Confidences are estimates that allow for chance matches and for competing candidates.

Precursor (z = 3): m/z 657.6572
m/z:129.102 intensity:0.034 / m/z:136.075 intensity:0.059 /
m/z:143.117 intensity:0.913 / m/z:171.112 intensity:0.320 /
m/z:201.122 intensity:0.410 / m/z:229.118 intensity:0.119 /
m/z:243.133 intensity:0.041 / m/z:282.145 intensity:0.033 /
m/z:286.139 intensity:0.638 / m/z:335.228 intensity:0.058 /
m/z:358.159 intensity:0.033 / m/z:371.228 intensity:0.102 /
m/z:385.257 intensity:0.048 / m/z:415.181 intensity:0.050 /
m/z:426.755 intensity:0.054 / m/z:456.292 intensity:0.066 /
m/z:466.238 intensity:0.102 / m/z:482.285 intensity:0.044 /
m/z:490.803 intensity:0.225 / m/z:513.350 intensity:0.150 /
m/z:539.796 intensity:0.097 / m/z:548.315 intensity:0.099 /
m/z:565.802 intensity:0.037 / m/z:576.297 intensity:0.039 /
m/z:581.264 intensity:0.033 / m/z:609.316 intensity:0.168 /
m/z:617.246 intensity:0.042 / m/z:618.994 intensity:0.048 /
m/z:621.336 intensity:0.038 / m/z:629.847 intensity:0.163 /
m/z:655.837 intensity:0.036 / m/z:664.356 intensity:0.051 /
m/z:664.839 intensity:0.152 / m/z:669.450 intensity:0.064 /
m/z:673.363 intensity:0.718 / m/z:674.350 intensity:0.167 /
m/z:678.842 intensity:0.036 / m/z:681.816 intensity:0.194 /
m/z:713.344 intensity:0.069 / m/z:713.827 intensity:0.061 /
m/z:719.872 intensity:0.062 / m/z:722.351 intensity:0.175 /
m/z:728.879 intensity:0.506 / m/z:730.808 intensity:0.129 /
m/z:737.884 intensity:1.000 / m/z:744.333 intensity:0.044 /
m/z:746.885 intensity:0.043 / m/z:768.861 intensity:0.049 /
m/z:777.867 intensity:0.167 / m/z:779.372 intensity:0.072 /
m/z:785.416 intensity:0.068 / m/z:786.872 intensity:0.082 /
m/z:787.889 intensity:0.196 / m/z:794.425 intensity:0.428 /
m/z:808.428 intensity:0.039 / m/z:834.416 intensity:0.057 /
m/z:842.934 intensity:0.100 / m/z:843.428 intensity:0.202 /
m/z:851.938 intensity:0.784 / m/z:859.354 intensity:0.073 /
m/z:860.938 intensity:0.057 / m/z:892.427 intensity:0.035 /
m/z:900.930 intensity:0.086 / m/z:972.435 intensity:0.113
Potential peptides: {"GLDIESYDS[+79.9663]LERPLRK": "99%"}
Precursor error: -0.6 ppm | Share of listed intensity explained: 68% | Precursor neutral mass: 1969.950 Da
Matched peaks:
129.102  y_1-18
136.075  imm(Y)
143.117  a_2
171.112  b_2
201.122  int(LD-28)
229.118  int(LD)
243.133  int(IE)
286.139  b_3
335.228  y_5^2
358.159  int(DIE)
456.292  y_7^2
490.803  y_8-98^2
513.350  y_4
539.796  y_8^2
548.315  y_9-98^2
629.847  y_10-98^2
669.450  y_5
673.363  y_11-98^2
678.842  y_10^2
713.344  y_11-18^2
722.351  y_11^2
737.884  y_12-98^2
777.867  y_12-18^2
786.872  y_12^2
794.425  y_13-98^2
834.416  y_13-18^2
851.938  y_14-98^2
900.930  y_14^2

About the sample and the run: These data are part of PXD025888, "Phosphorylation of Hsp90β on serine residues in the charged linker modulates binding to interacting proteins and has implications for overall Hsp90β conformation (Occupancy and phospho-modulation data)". Sample source (organism): Homo sapiens. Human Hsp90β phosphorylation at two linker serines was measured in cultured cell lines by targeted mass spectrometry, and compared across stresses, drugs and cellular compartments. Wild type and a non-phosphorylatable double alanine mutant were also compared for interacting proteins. Tandem mass spectra were obtained on Orbitrap Fusion.